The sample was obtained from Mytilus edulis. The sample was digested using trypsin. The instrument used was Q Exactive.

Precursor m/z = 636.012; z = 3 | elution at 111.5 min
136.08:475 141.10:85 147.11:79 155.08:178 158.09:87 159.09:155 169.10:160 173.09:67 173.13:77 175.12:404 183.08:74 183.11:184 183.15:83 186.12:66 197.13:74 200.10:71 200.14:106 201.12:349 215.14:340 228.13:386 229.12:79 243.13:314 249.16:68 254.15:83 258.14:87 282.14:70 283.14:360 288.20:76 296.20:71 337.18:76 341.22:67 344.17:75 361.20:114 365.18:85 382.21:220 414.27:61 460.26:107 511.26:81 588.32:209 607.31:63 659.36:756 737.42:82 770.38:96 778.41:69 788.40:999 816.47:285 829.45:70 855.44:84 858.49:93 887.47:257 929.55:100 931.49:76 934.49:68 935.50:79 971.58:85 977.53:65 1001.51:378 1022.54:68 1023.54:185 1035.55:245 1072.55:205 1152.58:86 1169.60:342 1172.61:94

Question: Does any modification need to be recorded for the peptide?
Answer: No modification to report.

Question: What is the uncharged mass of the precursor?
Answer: Mass (neutral) 1905.014 Da, computed as (m/z − 1.00728) × 3.

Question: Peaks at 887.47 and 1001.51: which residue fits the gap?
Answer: The gap is 114.04, which matches asparagine (N), residue mass 114.04.

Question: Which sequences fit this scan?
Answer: IEINGPLPANVEAQVWR (prob. 99%)

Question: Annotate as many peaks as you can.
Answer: y6 (788.40); y5 (659.36); y1 (175.12); int IN (228.13); y8 (1001.51); int PAN (283.14); int VE-CO (201.12); y10 (1169.60); a2 (215.14); b2 (243.13); y7 (887.47); int INGP (382.21); y4 (588.32); y9 (1072.55); int GP (155.08); int PA (169.10); imm(W) (159.09); y2 (361.20); y3 (460.26); int IN-CO (200.14); y6-H2O (770.38); y1-NH3 (158.09); y10-NH3 (1152.58); int PA-CO (141.10); b7 (737.42); int VE (229.12); y2-NH3 (344.17); int AQ (200.10); b6-NH3 (607.31)

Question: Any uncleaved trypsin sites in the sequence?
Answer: Count: 0.

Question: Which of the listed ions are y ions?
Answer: y1, y2, y3, y4, y5, y6, y7, y8, y9 and y10.

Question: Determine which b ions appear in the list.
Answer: b2 and b7.

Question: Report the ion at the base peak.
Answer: m/z 788.40 is y6: the last 6 residues (EAQVWR), charge 1+.